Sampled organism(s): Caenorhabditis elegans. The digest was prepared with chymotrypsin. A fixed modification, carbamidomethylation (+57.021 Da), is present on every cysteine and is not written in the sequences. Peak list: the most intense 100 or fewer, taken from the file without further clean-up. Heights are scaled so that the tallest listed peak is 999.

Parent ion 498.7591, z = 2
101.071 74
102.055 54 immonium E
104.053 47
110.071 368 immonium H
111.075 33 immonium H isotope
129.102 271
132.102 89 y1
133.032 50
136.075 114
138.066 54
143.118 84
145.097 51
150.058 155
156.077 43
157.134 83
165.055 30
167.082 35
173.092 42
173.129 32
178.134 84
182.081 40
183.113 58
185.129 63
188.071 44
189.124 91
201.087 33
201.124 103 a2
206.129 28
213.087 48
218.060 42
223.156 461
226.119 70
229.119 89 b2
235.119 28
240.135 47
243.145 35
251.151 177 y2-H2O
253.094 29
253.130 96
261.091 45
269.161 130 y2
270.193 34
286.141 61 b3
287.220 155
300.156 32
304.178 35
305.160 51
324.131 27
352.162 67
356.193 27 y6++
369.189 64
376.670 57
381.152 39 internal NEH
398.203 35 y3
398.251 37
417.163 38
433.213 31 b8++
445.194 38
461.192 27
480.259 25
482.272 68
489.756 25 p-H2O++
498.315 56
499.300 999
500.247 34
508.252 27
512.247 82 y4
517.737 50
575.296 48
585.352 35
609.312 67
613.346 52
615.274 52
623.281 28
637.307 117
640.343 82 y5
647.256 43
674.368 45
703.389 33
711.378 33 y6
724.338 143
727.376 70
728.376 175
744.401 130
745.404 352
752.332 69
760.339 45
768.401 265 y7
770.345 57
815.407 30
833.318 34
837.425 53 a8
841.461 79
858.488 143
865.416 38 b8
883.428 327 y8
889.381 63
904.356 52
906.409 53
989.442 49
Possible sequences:
* IDGAKNEHL: very high, 99%
Elemental formula: C42H69N13O15 | Precursor error: +0.0 ppm | Explained intensity: 25% | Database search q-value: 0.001 | Taxon: Caenorhabditis elegans